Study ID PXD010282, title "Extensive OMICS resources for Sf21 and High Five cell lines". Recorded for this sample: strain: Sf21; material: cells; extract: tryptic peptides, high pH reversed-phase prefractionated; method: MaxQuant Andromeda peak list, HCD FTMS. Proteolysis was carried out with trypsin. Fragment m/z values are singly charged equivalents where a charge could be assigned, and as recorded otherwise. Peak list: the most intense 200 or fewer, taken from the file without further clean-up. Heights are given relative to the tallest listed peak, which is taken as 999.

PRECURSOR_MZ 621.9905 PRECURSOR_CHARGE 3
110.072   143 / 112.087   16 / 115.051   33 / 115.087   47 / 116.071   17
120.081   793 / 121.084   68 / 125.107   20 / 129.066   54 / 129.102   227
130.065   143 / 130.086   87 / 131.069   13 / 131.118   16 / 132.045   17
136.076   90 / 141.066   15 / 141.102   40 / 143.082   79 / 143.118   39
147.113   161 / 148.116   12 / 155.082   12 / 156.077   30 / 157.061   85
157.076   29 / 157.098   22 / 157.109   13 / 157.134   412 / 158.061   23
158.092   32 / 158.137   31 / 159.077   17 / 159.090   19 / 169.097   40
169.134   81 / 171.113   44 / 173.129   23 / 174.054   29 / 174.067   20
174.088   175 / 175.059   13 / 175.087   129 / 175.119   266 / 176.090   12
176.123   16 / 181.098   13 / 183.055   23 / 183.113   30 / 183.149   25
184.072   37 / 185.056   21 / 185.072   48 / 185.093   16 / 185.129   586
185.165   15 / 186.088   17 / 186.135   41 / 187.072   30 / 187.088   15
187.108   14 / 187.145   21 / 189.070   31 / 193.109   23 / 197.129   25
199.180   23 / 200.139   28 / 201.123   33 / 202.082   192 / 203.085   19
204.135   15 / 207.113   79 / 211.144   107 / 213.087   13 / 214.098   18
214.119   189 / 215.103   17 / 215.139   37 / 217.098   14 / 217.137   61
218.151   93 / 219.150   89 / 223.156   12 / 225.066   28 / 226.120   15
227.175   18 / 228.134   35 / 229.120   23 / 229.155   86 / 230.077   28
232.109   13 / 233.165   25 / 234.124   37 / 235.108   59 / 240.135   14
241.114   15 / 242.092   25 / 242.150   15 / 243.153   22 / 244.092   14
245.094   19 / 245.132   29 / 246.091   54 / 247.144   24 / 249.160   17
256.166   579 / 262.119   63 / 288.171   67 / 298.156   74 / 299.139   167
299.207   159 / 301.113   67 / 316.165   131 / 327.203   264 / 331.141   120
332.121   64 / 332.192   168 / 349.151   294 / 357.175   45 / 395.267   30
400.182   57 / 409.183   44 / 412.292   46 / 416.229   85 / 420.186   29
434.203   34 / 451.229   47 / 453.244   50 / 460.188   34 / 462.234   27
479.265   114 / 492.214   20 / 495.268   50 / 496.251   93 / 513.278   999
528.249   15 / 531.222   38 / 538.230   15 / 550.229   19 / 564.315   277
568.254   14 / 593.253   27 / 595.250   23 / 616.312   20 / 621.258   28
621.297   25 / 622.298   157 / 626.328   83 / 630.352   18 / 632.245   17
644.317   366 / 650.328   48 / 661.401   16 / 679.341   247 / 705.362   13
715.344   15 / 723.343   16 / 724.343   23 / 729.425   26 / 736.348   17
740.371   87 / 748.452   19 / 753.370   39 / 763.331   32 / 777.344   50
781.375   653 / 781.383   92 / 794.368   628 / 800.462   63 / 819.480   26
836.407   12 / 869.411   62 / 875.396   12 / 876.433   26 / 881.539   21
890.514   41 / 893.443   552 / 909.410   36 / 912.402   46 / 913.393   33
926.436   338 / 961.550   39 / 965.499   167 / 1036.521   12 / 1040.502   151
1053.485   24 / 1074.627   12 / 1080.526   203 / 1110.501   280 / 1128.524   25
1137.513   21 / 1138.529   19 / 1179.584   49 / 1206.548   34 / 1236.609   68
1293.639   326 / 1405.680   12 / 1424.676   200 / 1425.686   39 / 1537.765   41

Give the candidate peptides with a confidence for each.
{"LAAAIMGGVDAIHMPPGSR": "firm, 99%"}

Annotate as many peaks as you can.
immonium H at 110.072, immonium R-NH3 at 112.087, y(1)-H2O at 157.109, a(2) at 157.134, y(1)-NH3 at 158.092, a(2) iso1 at 158.137, y(1) at 175.119, y(1) iso1 at 176.123, b(2) at 185.129, internal AAA at 214.119, internal MGG at 246.091, b(3) at 256.166, a(4) at 299.207, b(4) at 327.203, y(4) at 416.229, y(5)-H2O at 495.268, y(5)-NH3 at 496.251, y(5) at 513.278, parent-NH3(3+) at 616.312, y(6) at 644.317, y(7) at 781.375, y(9) at 965.499, y(10) at 1080.526, y(11) at 1179.584, y(12) at 1236.609, y(13) at 1293.639, y(14) at 1424.676, y(14) iso1 at 1425.686, y(15) at 1537.765

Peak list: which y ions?
y1, y4, y5, y6, y7, y9, y10, y11, y12, y13, y14 and y15.